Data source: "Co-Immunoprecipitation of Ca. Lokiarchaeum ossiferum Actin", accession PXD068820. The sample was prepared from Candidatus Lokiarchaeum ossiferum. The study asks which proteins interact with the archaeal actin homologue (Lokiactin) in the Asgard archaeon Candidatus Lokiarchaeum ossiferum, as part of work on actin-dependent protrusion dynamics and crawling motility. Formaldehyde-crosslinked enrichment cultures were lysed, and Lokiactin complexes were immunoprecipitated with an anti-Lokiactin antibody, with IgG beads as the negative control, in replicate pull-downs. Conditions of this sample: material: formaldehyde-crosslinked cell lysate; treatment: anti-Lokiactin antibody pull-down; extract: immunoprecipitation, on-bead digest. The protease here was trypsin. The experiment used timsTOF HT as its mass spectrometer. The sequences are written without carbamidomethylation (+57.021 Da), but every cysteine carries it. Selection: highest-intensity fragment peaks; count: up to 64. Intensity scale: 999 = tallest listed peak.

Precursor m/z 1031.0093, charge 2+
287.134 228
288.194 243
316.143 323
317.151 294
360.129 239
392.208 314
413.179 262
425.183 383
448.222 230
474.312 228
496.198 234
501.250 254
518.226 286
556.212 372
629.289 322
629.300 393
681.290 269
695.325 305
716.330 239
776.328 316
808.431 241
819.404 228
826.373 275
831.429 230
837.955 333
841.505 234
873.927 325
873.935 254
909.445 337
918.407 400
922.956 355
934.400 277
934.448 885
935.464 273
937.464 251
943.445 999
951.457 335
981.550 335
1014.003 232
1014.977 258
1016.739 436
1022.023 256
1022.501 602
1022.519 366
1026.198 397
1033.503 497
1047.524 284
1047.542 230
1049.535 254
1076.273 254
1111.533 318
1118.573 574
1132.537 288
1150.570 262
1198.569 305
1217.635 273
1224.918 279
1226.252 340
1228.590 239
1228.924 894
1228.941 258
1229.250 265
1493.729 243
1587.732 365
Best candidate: SDIQNASQVAIDESESVLR
Est. probability: 0.90
Modifications: none
Molecular formula: C84H141N25O35
Calculated mass: 2060.0022 Da
Matched intensity: 28%
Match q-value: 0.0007
Protein's organism: Candidatus Lokiarchaeum
Order not shown by the fragments: S1-A6, D12-E15, S16-R19
Assigned peaks: 287.134 internal-ASQ; 474.312 y4; 629.289 b6; 716.330 b7; 826.373 b8-H2O; 934.448 y8; 943.445 b9; 1022.023 parent-H2O(2+); 1022.501 parent-NH3(2+); 1022.519 parent-H2O(2+) isotope; 1047.524 y9; 1118.573 y10; 1217.635 y11; 1587.732 b15